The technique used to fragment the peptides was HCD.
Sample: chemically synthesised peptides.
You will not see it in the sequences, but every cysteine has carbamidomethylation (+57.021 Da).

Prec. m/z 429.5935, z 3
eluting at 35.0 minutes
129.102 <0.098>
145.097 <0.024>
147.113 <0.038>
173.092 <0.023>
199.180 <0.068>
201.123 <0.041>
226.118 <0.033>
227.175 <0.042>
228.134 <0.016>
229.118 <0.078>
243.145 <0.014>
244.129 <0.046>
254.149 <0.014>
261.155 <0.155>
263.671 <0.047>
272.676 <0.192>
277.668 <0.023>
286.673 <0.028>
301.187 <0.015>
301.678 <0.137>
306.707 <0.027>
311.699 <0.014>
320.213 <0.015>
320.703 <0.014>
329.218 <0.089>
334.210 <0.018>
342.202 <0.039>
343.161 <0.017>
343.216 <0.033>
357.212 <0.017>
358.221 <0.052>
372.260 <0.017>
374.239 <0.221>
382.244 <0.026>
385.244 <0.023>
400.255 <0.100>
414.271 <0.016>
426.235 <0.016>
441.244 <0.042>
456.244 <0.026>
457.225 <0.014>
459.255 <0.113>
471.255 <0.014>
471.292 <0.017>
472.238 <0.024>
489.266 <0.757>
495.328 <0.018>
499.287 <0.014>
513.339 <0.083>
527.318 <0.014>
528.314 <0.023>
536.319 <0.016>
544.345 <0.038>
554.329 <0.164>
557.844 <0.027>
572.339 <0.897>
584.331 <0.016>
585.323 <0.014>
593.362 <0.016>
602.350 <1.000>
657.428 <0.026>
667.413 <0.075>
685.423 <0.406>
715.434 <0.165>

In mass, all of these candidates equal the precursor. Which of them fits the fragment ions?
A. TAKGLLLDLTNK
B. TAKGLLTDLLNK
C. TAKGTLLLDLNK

C

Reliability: 99%
Assignments: 602.350 y5, 572.339 b6, 489.266 y4, 685.423 b7, 374.239 y3, 715.434 y6, 554.329 b6-H2O, 261.155 y2, 301.678 y5 2+, 459.255 b5, 400.255 int. KGTL, 129.102 y1-H2O, 229.118 int. LD, 667.413 b7-H2O, 199.180 int. LL-CO, 358.221 y6 2+, 244.129 y2-NH3, 441.244 b5-H2O, 227.175 int. LL, 201.123 int. LD-CO, 342.202 int. LLD, 147.113 y1, 544.345 a6, 343.216 b7 2+, 286.673 b6 2+, 557.844 y10 2+, 657.428 a7, 456.244 int. LDLN, 145.097 a2, 472.238 y4-NH3, 173.092 b2, 385.244 int. GTLL, 277.668 b6-H2O 2+, 334.210 b7-H2O 2+, 343.161 int. DLN, 357.212 y3-NH3, 593.362 y11 2+, 228.134 int. LN, 301.187 b3, 585.323 y5-NH3, 243.145 y2-H2O, 471.255 y4-H2O